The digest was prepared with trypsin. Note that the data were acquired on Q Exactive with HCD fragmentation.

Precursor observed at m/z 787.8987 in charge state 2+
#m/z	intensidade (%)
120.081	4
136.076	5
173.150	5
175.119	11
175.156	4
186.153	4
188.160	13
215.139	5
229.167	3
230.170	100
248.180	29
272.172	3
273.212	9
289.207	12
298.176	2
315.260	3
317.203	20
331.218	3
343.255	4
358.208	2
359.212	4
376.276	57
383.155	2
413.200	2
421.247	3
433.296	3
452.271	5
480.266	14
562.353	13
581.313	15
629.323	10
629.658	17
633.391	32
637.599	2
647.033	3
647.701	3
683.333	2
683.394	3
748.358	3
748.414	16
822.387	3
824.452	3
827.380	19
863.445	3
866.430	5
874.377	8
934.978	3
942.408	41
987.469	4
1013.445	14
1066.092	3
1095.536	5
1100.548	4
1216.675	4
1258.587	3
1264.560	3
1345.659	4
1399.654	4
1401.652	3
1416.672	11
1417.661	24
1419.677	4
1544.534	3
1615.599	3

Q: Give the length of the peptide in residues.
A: It contains 9 residues.

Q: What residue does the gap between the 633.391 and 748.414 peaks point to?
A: Gap 115.023: aspartate (D), residue mass 115.027.

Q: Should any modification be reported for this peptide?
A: Modified: yes (a TMT 6/10/11-plex tag on the N-terminus and a TMT 6/10/11-plex tag on K9).

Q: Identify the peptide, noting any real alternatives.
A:
* [+229.1629]-SYTMDDAWK[+229.1629] | confident, 99%

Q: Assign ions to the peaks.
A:
* 376.28 = y1
* 562.35 = y2
* 633.39 = y3
* 748.41 = y4
* 863.45 = y5
* 1095.54 = y7
* 1258.59 = y8
* 317.20 = b1
* 480.27 = b2
* 581.31 = b3
* 827.38 = b5
* 942.41 = b6
* 1013.45 = b7
* 289.21 = a1
* 452.27 = a2
* 136.08 = imm(Y)
* 230.17 = tag ion

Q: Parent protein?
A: LIM domain only protein 7 (LMO7, Q8WWI1), residues 930 to 938.

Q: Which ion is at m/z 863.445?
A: Ion y5 is the peak at m/z 863.445: the last 5 residues (DDAWK), charge 1+.

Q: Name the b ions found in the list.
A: b1, b2, b3, b5, b6 and b7.

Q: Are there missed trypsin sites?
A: No, none.